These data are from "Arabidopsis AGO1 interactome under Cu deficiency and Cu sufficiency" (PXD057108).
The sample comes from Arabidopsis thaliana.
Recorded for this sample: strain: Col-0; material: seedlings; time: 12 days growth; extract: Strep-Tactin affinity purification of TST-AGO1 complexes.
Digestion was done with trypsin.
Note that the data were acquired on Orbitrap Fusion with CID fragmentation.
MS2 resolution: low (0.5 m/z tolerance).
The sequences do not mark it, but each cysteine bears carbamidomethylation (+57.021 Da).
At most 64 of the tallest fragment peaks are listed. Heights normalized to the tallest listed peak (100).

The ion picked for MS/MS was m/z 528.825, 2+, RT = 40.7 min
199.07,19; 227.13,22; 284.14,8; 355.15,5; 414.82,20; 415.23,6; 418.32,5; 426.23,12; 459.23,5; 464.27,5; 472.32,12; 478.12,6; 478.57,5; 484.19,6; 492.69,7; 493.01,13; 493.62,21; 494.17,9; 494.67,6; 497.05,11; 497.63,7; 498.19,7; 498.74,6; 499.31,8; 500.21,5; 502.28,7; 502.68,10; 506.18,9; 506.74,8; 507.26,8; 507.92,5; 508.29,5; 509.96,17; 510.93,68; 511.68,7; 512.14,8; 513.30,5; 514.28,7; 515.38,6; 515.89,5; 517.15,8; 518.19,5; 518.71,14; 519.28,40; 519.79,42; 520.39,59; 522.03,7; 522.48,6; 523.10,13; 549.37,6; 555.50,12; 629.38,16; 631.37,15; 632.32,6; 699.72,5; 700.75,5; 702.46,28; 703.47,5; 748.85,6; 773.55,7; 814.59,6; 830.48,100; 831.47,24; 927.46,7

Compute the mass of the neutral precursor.
1055.635 Da, found by subtracting 1.00728 from the m/z and multiplying the difference by 2.

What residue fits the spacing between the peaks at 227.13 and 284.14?
Measured gap 57.01 versus residue mass 57.02: a match to glycine (G).

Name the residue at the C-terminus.
That is lysine (K).

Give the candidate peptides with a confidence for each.
ILGAAVNGTLK (prob. 0.99)

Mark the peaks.
830.48 y9
519.79 precursor-H2O++
702.46 y7
831.47 y9 M+1
227.13 b2
199.07 a2
631.37 y6
472.32 y10++
426.23 b5
284.14 b3
514.28 y5-H2O
773.55 y8
632.32 y6 M+1
355.15 b4
418.32 y4
703.47 y7 M+1

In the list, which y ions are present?
y4, y6, y7, y8, y9 and y10.